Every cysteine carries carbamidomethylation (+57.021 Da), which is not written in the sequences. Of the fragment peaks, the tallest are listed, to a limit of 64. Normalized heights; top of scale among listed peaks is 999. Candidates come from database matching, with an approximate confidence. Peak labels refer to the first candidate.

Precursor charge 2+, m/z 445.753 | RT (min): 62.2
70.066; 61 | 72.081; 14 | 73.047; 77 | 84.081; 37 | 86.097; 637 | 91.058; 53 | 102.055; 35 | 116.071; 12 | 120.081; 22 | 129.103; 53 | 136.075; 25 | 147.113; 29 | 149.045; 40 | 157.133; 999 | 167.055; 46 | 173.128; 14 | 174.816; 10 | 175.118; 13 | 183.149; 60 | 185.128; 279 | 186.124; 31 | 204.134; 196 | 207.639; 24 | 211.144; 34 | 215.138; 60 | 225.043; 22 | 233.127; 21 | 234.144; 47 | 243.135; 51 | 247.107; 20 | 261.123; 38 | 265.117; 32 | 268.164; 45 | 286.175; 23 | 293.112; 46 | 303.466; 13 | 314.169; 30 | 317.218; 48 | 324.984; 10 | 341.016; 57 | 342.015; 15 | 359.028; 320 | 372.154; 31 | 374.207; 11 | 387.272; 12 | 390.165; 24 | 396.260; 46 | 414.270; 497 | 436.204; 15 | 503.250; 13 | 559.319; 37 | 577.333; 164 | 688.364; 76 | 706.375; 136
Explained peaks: 147.113 is y1 +K; 204.134 is y2 +G; 317.218 is y3 +L; 414.270 is y4 +P; 207.639 is y4++; 577.333 is y5 +Y; 706.375 is y6 +E; 185.128 is b2 +AL; 314.169 is b3 +E; 129.103 is y1-H2O; 186.124 is y2-H2O; 396.260 is y4-H2O; 688.364 is y6-H2O; 157.133 is a2; 286.175 is a3; 183.149 is internal PL-CO; 211.144 is internal PL; 215.138 is internal LE-CO; 233.127 is internal YP-CO; 243.135 is internal LE; 261.123 is internal YP; 265.117 is internal EY-CO; 268.164 is internal PLG; 293.112 is internal EY; 372.154 is internal EYP-H2O; 374.207 is internal YPL; 390.165 is internal EYP; 503.250 is internal LEYP; 70.066 is P immonium; 84.081 is K-NH3 immonium; 86.097 is L/I immonium; 102.055 is E immonium; 136.075 is Y immonium
Candidates, best first:
1. ALEYPLGK - 0.99
Modifications: none; Elemental formula: C42H67N9O12; Calculated mass: 889.4909 Da; Share of listed intensity explained: 82%; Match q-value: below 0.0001; Species: Bacillus atrophaeus; Order not shown by the fragments: A1-L2

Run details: The sample was obtained from Bacillus atrophaeus ATCC 9372. Conditions of this sample: strain: ATCC 9372; material: spores; extract: SDS-PAGE single band, trypsin digest. Protein cleavage by trypsin. What were the spectra measured on? Q Exactive HF.